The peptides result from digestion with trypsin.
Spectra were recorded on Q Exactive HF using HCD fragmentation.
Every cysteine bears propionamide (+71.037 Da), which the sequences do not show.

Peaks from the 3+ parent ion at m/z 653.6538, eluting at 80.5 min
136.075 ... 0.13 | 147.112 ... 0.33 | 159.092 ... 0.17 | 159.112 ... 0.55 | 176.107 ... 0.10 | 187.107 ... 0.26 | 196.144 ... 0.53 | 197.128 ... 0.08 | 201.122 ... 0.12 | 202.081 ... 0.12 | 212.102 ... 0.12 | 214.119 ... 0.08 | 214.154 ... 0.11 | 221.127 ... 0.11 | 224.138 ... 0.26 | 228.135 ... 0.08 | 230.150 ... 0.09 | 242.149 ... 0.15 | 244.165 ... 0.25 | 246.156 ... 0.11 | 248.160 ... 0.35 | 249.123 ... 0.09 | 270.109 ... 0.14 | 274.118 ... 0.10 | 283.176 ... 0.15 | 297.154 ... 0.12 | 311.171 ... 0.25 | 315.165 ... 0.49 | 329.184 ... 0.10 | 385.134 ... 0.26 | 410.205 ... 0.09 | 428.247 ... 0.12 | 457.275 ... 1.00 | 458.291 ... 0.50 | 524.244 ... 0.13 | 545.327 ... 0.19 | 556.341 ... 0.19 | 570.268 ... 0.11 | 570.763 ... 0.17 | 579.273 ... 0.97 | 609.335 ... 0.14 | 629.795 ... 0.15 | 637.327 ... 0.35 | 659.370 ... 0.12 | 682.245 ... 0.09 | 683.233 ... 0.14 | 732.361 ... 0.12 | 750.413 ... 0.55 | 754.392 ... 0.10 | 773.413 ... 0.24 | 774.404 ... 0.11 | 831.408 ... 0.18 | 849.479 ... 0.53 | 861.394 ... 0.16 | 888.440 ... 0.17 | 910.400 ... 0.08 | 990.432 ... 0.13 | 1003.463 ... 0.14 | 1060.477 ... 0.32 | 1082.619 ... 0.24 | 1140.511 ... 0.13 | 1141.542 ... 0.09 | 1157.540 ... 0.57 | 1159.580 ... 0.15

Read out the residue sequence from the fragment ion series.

The precursor at m/z 653.6538, charge 3+, has a neutral mass of 1957.940 Da.

We read the y series from the C-terminus, starting from water plus a proton (19.018):
y1 147.112: +128.094 = K
y2 248.160: +101.048 = T
y4 458.291: +210.131 = tentatively L/I + P, order unknown
y5 545.327: +87.036 = S
y6 659.370: +114.043 = N
y7 773.413: +114.043 = N
y8 888.440: +115.027 = D
y9 1003.463: +115.023 = D
y10 1060.477: +57.014 = G
y11 1157.540: +97.063 = P
From: last y ion; to: whole peptide (MH+); difference: 801.41 = a gap of unknown composition

b ladder from the N-terminus, baseline proton = 1.007:
b2 187.107: +186.100 = tentatively S + V, order unknown
b3 315.165: +128.058 = Q
b4 428.247: +113.082 = L/I

b 428.247 plus y 1157.540 differs from the neutral mass plus two protons by 374.17 = a gap of unknown composition

The steps fix {186.100}QL{374.17}PGDDNNS{210.131}TK, where a mass stands for residues that they leave open. L stands for leucine or isoleucine, which have the same mass.

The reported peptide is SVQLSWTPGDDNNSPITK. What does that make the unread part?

- SV: calculated 186.100, observed 186.100
- SWT: calculated 374.159, observed 374.17
- PI: calculated 210.137, observed 210.131
The peptide's calculated mass is 1957.938 Da.

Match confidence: 99%
Labelled peaks: y1 (147.11), immonium W (159.09), a2 (159.11), b2 (187.11), int LS (201.12), int NS (202.08), int QL-CO (214.15), int VQ (228.14), y2-H2O (230.15), int QL (242.15), y2 (248.16), int PGD (270.11), int SW (274.12), b3-H2O (297.15), int QLS-H2O (311.17), b3 (315.17), int QLS (329.18), int PGDD (385.13), b4 (428.25), y4 (458.29), y5 (545.33), y11-H2O++ (570.27), y11-NH3++ (570.76), y11++ (579.27), y12++ (629.80), y6 (659.37), y7 (773.41), y8 (888.44), y9 (1003.46), y10 (1060.48), y11-NH3 (1140.51), y11 (1157.54)